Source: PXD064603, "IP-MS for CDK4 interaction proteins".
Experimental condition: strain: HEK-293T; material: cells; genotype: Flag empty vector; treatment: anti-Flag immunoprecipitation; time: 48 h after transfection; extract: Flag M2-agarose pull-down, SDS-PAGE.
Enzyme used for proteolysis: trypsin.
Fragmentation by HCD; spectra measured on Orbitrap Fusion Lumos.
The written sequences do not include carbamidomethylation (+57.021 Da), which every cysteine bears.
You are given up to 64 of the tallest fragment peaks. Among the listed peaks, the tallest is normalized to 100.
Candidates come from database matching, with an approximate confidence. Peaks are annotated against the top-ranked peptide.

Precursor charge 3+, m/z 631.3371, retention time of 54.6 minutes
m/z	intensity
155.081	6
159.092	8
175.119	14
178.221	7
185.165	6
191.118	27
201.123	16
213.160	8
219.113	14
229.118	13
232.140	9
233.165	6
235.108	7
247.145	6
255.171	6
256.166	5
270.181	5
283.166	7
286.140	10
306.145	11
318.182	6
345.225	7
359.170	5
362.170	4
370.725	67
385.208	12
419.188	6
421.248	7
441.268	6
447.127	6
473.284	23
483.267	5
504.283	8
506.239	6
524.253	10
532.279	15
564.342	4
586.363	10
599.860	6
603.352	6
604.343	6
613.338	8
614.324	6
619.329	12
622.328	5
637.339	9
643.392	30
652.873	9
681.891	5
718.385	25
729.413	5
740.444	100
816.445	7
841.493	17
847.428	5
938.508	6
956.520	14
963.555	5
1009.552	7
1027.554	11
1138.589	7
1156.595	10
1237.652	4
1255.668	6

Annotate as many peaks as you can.
155.081	internal PG
175.119	y1
185.165	internal IV-CO
191.118	a2
201.123	internal VE-CO
213.160	internal IV
219.113	b2
229.118	internal VE
232.140	y2
306.145	internal FTG
318.182	internal GFI
345.225	y3
359.170	b4-H2O
370.725	y7++
421.248	y8++
473.284	y4
506.239	b5-H2O
524.253	b5
586.363	y5
619.329	b6-H2O
637.339	b6
643.392	y6
718.385	b7-H2O
740.444	y7
841.493	y8
847.428	b8-H2O
938.508	y9-H2O
956.520	y9
1009.552	y10-H2O
1027.554	y10
1138.589	y11-H2O
1156.595	y11
1237.652	y12-H2O
1255.668	y12

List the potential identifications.
AFTGFIVEADTPGIQIGR
Reliability: 99%
Could also be: n/a

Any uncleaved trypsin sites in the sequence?
The peptide contains none.

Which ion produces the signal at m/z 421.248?
The ion y8++ accounts for m/z 421.248: the last 8 residues (TPGIQIGR), charge 2+.

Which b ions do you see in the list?
b2, b5 and b6.

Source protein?
Medium-chain specific acyl-CoA dehydrogenase, mitochondrial (ACADM, P11310), residues 218 to 235.